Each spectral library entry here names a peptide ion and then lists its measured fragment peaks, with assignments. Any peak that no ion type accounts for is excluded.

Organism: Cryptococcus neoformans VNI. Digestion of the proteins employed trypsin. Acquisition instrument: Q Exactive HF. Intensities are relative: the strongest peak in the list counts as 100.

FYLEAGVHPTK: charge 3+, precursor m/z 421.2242
70.066  8 imm P; 72.081  24 imm V; 84.045  2 imm E-H2O; 84.081  7 imm K-NH3; 86.097  64 imm L/I;
102.055  4 imm E; 110.072  7 imm H; 120.081  100 imm F; 129.102  10 y1-H2O; 130.087  4 y1-NH3;
136.076  64 imm Y; 147.113  10 y1; 215.139  29 internal LE-CO; 235.119  2 internal HP; 243.134  24 internal LE;
248.160  2 y2; 249.160  18 internal YL-CO; 277.155  7 internal YL; 283.144  59 a2; 294.156  2 internal GVH;
311.139  14 b2; 314.171  2 internal LEA; 345.213  17 y3; 355.203  4 y7 2+; 365.193  5 internal AGVH;
410.719  9 y8-H2O 2+; 464.262  2 y4-H2O; 476.266  8 y9 2+; 482.272  6 y4; 557.799  2 y10 2+;
638.362  8 y6; 709.399  16 y7; 838.440  5 y8
Reliability: 0.99

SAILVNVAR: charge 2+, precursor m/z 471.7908
60.045  3 a1; 72.081  9 imm V; 86.097  100 imm L/I; 87.056  1 imm N; 131.082  13 a2;
157.134  2 internal AI-CO; 159.077  18 b2; 175.119  4 y1; 185.129  2 internal AI; 185.165  3 internal LV-CO;
199.181  13 internal IL-CO; 213.160  1 internal LV; 227.176  12 internal IL; 244.166  1 a3; 246.156  4 y2;
254.150  1 b3-H2O; 272.161  32 b3; 326.244  1 internal ILV; 345.224  3 y3; 357.249  2 a4;
367.234  1 b4-H2O; 385.244  7 b4; 392.756  3 y7 2+; 459.268  22 y4; 484.313  1 b5;
558.336  46 y5; 671.420  35 y6; 784.504  5 y7
Reliability: 0.99